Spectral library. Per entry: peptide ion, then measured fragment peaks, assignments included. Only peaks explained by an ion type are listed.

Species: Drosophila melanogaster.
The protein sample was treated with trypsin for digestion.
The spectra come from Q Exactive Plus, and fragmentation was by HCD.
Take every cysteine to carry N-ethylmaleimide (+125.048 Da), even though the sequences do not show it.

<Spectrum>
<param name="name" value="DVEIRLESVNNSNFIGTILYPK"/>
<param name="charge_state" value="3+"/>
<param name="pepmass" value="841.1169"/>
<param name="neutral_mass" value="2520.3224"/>
<peaks>
  <ion mz="187.107" intensity="20" annotation="a2+"/>
  <ion mz="215.103" intensity="18" annotation="b2+"/>
  <ion mz="226.154" intensity="12" annotation="y2-H2O+"/>
  <ion mz="229.118" intensity="14" annotation="int VE"/>
  <ion mz="233.164" intensity="12" annotation="int FI-CO"/>
  <ion mz="244.166" intensity="64" annotation="y2+"/>
  <ion mz="261.159" intensity="17" annotation="int FI"/>
  <ion mz="344.145" intensity="15" annotation="b3+"/>
  <ion mz="407.228" intensity="37" annotation="y3+"/>
  <ion mz="791.465" intensity="100" annotation="y7+"/>
  <ion mz="809.399" intensity="28" annotation="b14++"/>
  <ion mz="855.460" intensity="32" annotation="b7+"/>
  <ion mz="904.551" intensity="70" annotation="y8+"/>
  <ion mz="1041.561" intensity="47" annotation="b9+"/>
  <ion mz="1051.618" intensity="30" annotation="y9+"/>
  <ion mz="1155.604" intensity="26" annotation="b10+"/>
  <ion mz="1165.657" intensity="16" annotation="y10+"/>
</peaks>
</Spectrum>
Est. probability: 99%